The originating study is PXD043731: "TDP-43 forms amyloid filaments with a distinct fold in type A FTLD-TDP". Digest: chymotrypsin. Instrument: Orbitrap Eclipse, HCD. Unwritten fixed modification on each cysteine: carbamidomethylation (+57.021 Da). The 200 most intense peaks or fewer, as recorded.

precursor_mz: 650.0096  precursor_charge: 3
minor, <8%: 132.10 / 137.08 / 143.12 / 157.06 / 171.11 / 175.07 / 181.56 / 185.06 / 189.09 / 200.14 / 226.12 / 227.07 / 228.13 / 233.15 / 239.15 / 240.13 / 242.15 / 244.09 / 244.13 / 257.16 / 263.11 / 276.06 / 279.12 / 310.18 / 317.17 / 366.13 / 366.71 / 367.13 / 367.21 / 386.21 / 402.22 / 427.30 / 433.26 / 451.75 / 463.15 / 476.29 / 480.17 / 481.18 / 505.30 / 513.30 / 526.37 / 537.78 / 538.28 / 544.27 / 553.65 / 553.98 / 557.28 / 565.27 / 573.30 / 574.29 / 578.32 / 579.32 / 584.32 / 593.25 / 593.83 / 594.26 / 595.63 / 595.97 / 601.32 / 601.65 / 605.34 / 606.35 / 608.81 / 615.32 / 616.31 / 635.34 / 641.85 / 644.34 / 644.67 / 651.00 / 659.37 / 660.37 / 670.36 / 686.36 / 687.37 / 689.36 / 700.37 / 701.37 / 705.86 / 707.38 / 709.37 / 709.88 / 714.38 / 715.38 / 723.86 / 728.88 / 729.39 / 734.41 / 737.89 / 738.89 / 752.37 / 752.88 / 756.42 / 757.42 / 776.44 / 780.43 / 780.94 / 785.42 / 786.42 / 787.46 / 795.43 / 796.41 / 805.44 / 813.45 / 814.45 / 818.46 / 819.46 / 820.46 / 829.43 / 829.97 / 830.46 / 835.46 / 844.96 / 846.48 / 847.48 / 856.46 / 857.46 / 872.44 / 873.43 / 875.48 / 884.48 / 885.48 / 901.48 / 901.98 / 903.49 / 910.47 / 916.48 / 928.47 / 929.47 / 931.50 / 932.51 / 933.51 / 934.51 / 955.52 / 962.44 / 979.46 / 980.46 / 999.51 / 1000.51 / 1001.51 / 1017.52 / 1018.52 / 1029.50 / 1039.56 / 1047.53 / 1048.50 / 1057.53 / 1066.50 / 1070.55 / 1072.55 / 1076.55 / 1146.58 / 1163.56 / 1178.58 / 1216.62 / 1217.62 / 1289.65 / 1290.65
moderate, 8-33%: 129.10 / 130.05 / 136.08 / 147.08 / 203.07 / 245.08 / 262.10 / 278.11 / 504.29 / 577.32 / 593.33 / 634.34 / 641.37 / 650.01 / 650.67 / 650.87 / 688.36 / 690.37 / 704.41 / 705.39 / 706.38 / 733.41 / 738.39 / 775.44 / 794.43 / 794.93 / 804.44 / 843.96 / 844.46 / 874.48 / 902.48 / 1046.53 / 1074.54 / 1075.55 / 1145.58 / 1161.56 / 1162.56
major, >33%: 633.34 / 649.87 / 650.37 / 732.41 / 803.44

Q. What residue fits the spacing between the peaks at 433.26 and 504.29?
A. Here the gap is 71.03, a match for alanine (A) with its residue mass of 71.04.

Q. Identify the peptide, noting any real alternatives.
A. RYLAEVAAGDDKKGIVDQ
Conf.: 99%

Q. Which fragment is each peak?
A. 147.08 [y1]; 262.10 [y2]; 659.37 [y6]; 451.75 [y8(2+)]; 1017.52 [y9]; 1074.54 [y10]; 537.78 [y10(2+)]; 1145.58 [y11]; 573.30 [y11(2+)]; 1216.62 [y12]; 608.81 [y12(2+)]; 433.26 [b3]; 504.29 [b4]; 633.34 [b5]; 317.17 [b5(2+)]; 732.41 [b6]; 366.71 [b6(2+)]; 803.44 [b7]; 402.22 [b7(2+)]; 874.48 [b8]; 931.50 [b9]; 1046.53 [b10]; 1161.56 [b11]; 1289.65 [b12]; 709.37 [b13(2+)]; 737.89 [b14(2+)]; 794.43 [b15(2+)]; 843.96 [b16(2+)]; 901.48 [b17(2+)]; 130.05 [y1-NH3]; 244.09 [y2-H2O]; 245.08 [y2-NH3]; 884.48 [y8-H2O]; 999.51 [y9-H2O]; 1057.53 [y10-NH3]; 616.31 [b5-NH3]; 785.42 [b7-H2O]; 856.46 [b8-H2O]; 1029.50 [b10-NH3]; 700.37 [b13-H2O(2+)]; 728.88 [b14-H2O(2+)]; 835.46 [b16-NH3(2+)]; 476.29 [a4]; 605.34 [a5]; 704.41 [a6]; 775.44 [a7]; 846.48 [a8]; 644.34 [p-NH3(3+)]; 650.01 [p(3+)]; 143.12 [VA-CO internal]; 171.11 [VA internal]; 242.15 [VAA internal]; 244.13 [DK internal]; 427.30 [KKGI internal]; 136.08 [immonium Y]; 137.08 [immonium Y M+1]; 263.11 [y2 M+1]; 367.21 [b6(2+) M+1]; 505.30 [b4 M+1]; 538.28 [y10(2+) M+1]; 634.34 [b5 M+1]; 635.34 [b5 M+2]; 644.67 [p-NH3(3+) M+1]; 660.37 [y6 M+1]; 709.88 [b13(2+) M+1]; 729.39 [b14-H2O(2+) M+1]; 733.41 [b6 M+1]; 734.41 [b6 M+2]; 738.39 [b14(2+) M+1]; 738.89 [b14(2+) M+2]; 776.44 [a7 M+1]; 794.93 [b15(2+) M+1]; 795.43 [b15(2+) M+2]; 804.44 [b7 M+1]; 805.44 [b7 M+2]; 844.46 [b16(2+) M+1]; 844.96 [b16(2+) M+2]; 847.48 [a8 M+1]; 875.48 [b8 M+1]; 885.48 [y8-H2O M+1]; 901.98 [b17(2+) M+1]; 902.48 [b17(2+) M+2]; 932.51 [b9 M+1]; 1000.51 [y9-H2O M+1]; 1001.51 [y9-H2O M+2]; 1018.52 [y9 M+1]; 1047.53 [b10 M+1]; 1075.55 [y10 M+1]; 1076.55 [y10 M+2]; 1146.58 [y11 M+1]; 1162.56 [b11 M+1]; 1163.56 [b11 M+2]; 1217.62 [y12 M+1]; 1290.65 [b12 M+1]

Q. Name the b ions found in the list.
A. b3, b4, b5, b6, b7, b8, b9, b10, b11, b12, b13, b14, b15, b16 and b17.

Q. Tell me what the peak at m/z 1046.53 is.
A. Assignment for m/z 1046.53: b10, i.e. the first 10 residues (RYLAEVAAGD), charge 1+.

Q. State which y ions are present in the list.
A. y1, y2, y6, y8, y9, y10, y11 and y12.